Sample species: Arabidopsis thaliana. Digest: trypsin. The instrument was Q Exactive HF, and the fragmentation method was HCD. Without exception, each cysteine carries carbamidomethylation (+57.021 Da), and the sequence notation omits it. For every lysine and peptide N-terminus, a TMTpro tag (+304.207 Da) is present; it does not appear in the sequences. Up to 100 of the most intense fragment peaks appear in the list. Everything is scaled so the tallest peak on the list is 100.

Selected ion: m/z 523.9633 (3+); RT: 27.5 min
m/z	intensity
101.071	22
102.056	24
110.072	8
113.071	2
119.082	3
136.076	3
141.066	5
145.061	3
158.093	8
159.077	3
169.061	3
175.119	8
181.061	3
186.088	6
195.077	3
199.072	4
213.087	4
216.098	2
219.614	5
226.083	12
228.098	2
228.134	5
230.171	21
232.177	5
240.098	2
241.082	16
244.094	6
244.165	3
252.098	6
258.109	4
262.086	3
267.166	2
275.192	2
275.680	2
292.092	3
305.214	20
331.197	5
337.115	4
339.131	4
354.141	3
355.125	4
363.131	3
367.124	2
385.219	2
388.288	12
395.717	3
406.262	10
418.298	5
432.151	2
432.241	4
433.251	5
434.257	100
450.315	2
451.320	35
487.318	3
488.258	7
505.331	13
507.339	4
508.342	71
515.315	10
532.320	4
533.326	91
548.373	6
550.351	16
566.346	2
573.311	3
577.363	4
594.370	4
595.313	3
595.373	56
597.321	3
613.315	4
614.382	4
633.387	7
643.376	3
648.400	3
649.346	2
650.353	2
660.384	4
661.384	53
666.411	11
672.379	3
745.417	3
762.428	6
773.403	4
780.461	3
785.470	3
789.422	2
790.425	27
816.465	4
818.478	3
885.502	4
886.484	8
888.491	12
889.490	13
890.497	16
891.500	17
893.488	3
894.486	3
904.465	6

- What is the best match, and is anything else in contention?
  - EVQENASGK (prob. 99%)

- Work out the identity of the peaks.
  {"451.320": "y1", "508.342": "y2", "595.373": "y3", "666.411": "y4", "780.461": "y5", "434.257": "b1", "533.326": "b2", "661.384": "b3", "790.425": "b4", "904.465": "b5", "577.363": "y3-H2O", "648.400": "y4-H2O", "515.315": "b2-H2O", "643.376": "b3-H2O", "773.403": "b4-NH3", "406.262": "a1", "505.331": "a2", "633.387": "a3", "762.428": "a4", "141.066": "int. AS-H2O", "145.061": "int. SG", "158.093": "int. NA-CO", "159.077": "int. AS", "186.088": "int. NA", "216.098": "int. ASG", "226.083": "int. EN-H2O", "228.134": "int. VQ", "240.098": "int. QE-H2O", "244.094": "int. EN", "258.109": "int. QE", "101.071": "imm(Q)", "102.056": "imm(E)", "305.214": "whole tag"}

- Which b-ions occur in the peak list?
  b1, b2, b3, b4 and b5.

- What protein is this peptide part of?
  DEK domain-containing chromatin-associated protein 4 (DEK4, F4K4Y5), residues 31 to 39 (not unique: other genes encoding it, 4).

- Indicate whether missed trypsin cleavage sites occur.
  No site was missed.

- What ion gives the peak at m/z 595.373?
  m/z: 595.373 | Ion: y3 | Description: the last 3 residues (SGK), charge 1+